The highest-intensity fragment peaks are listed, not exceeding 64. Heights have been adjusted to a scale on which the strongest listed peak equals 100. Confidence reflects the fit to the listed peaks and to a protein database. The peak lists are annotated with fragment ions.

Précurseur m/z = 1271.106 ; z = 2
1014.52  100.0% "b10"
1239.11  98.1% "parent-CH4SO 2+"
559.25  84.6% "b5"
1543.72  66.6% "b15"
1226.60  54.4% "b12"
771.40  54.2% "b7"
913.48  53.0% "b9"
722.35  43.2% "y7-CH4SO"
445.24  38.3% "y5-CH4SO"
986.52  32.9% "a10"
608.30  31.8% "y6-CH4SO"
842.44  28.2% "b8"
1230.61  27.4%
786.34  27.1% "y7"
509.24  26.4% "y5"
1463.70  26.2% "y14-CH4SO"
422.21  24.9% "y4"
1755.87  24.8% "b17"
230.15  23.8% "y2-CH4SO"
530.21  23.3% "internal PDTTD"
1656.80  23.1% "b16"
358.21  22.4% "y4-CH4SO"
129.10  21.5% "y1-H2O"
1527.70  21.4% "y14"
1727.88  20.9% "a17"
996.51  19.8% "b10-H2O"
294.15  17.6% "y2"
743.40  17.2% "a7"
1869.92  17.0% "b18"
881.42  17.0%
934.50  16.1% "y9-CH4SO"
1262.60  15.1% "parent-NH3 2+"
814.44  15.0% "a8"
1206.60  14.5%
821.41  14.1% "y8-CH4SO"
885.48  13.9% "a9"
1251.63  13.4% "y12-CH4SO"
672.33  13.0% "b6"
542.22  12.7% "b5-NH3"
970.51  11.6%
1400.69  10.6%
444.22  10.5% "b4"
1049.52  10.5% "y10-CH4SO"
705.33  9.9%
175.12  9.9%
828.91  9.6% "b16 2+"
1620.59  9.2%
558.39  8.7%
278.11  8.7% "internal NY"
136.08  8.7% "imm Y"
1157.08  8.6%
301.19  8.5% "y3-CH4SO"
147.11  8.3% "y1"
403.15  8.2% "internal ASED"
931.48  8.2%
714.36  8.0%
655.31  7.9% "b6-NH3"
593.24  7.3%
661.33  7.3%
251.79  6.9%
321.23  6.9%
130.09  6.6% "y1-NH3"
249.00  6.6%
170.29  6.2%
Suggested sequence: RASEDLVAATPDTTDLVNYSGAM(ox)K
P(correct): 0.99
Close rivals: -
Mods: oxidation on M23 | Elemental formula: C106H173N29O41S | Calculated mass: 2540.2064 Da | Share of listed intensity explained: 87% | Bond coverage: 16 of 23 | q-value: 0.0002 | Termini: one end was not made by the enzyme

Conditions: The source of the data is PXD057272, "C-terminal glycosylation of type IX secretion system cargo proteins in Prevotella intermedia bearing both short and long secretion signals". This sample is of Prevotella intermedia ATCC 25611 = DSM 20706 origin. Sample details: strain: ATCC 25611; medium: brain-heart infusion and tryptic soy broth with hemin, vitamin K and cysteine; time: 24 h growth. Cleaved with trypsin. What were the spectra measured on? Orbitrap Fusion Lumos.